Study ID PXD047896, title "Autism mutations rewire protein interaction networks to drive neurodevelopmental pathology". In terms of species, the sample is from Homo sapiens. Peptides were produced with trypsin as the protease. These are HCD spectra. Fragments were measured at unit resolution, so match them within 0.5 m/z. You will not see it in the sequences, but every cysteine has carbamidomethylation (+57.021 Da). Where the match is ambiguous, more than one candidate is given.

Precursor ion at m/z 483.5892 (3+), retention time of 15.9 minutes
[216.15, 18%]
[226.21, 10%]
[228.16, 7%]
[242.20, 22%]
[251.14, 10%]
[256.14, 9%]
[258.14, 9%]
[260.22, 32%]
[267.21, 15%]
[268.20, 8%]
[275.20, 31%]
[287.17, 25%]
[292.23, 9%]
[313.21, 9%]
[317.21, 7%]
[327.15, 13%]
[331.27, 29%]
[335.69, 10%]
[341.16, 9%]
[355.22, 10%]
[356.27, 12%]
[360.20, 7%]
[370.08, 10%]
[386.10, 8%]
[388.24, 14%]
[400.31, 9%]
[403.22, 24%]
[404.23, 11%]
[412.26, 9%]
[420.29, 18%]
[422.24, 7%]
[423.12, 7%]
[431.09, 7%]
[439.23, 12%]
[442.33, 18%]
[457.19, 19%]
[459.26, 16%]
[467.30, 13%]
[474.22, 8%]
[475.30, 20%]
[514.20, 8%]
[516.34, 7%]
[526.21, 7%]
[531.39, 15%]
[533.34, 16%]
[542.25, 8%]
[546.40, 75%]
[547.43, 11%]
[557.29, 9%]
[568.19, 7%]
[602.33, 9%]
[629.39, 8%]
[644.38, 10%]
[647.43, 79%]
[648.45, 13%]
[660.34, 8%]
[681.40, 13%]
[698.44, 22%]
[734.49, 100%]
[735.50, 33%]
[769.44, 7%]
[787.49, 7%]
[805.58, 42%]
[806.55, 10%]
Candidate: IKNCQASTSQALK
Confidence: 99%
PTMs: only the fixed ones
Calculated monoisotopic mass: 1447.7453 Da
Share of listed intensity explained: 51%
Protein: Helicase ARIP4 (RAD54L2, Q9Y4B4)
Position in protein: 468-480
Species: Homo sapiens
Precursor neutral mass: 1447.746 Da
Stretches of unproven order: I1-K2, L12-K13
Interpreted peaks:
| m/z | ion |
|---|---|
| 260.22 | y2 |
| 331.27 | y3 |
| 459.26 | y4 |
| 546.40 | y5 |
| 647.43 | y6 |
| 734.49 | y7 |
| 805.58 | y8 |
| 403.22 | y8^2 |
| 467.30 | y9^2 |
| 242.20 | b2 |
| 356.27 | b3 |
| 516.34 | b4 |
| 644.38 | b5 |
| 442.33 | y4-NH3 |
| 787.49 | y8-H2O |
| 648.45 | y6 isotope |
| 735.50 | y7 isotope |
| 806.55 | y8 isotope |